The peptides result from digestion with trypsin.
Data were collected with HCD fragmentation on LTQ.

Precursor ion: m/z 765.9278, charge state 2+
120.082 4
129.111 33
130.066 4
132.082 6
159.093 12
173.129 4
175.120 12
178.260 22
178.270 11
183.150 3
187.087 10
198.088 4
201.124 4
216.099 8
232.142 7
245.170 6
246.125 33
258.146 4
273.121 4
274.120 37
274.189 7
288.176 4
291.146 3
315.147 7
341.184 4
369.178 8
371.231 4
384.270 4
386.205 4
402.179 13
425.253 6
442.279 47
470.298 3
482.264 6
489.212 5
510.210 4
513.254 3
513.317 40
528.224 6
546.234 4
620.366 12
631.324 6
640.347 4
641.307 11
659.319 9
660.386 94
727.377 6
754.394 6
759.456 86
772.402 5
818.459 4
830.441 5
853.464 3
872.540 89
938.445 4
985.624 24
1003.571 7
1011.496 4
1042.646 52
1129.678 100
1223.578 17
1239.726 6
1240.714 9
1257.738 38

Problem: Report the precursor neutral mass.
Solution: That works out to 1529.841 Da: (m/z − 1.00728) × 2.

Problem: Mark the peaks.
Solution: y1 +R at 175.120, y2 +G at 232.142, y4 +PI at 442.279, y5 +A at 513.317, y6 +F at 660.386, y7 +V at 759.456, y8 +L at 872.540, y9 +L at 985.624, y10 +G at 1042.646, y11 +S at 1129.678, y12 +Q at 1257.738, b2 +SW at 274.120, b3 +Q at 402.179, b4 +S at 489.212, b5 +G at 546.234, b6 +L at 659.319, b7 +L at 772.402, y4-NH3 at 425.253, y12-H2O at 1239.726, y12-NH3 at 1240.714, y12-H2O²⁺ at 620.366, b5-H2O at 528.224, b6-H2O at 641.307, b7-H2O at 754.394, b8-H2O at 853.464, a2 at 246.125, a6 at 631.324, QS-H2O internal at 198.088, QS internal at 216.099, SGL internal at 258.146, QSG internal at 273.121, WQ internal at 315.147, SGLL internal at 371.231, QSGL internal at 386.205, imm F at 120.082, imm W at 159.093

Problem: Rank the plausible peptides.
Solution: SWQSGLLVFAPIGR
Estimated probability: 99%

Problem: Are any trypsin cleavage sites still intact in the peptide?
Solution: None were missed.

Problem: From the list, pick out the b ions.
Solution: b2, b3, b4, b5, b6 and b7.